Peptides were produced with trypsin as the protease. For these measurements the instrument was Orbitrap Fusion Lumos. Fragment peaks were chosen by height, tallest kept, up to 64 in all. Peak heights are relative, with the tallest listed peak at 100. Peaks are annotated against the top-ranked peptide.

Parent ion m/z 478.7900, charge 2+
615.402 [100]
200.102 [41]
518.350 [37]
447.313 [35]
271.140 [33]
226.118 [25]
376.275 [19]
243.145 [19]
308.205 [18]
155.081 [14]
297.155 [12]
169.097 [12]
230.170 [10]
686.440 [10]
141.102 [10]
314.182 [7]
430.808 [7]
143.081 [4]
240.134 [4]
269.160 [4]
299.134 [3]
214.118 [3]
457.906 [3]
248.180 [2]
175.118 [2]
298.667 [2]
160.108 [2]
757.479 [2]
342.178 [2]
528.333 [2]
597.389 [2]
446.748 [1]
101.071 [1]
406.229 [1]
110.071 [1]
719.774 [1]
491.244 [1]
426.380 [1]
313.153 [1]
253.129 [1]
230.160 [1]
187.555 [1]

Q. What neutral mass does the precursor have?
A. 955.565 Da, found by subtracting 1.00728 from the m/z and multiplying the difference by 2.

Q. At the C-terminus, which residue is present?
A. Lysine (K)

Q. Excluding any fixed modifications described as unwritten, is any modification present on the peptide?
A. Yes. To be listed: a TMT 6/10/11-plex tag on K9.

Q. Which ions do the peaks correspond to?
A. 376.275 is y1 +K[+229.1629]; 447.313 is y2 +A; 518.350 is y3 +A; 615.402 is y4 +P; 308.205 is y4++; 686.440 is y5 +A; 757.479 is y6 +A; 200.102 is b3 +GAA; 271.140 is b4 +A; 342.178 is b5 +A; 597.389 is y4-H2O; 253.129 is b4-H2O; 101.071 is a2; 243.145 is a4; 314.182 is a5; 141.102 is internal AP-CO; 143.081 is internal AA; 169.097 is internal AP; 214.118 is internal AAA; 240.134 is internal AAP; 230.170 is cleaved tag

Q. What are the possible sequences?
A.
- GAAAAPAAK[+229.1629]	high

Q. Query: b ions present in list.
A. b3, b4 and b5.

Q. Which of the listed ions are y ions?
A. y1, y2, y3, y4, y5 and y6.

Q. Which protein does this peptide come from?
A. Large ribosomal subunit protein eL14 (A0A8C0T7F9), residues 249 to 257; it is shared, with other genes numbering 1.

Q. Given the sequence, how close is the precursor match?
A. m/z calculated: 478.7900. Resulting error: +0.1 ppm.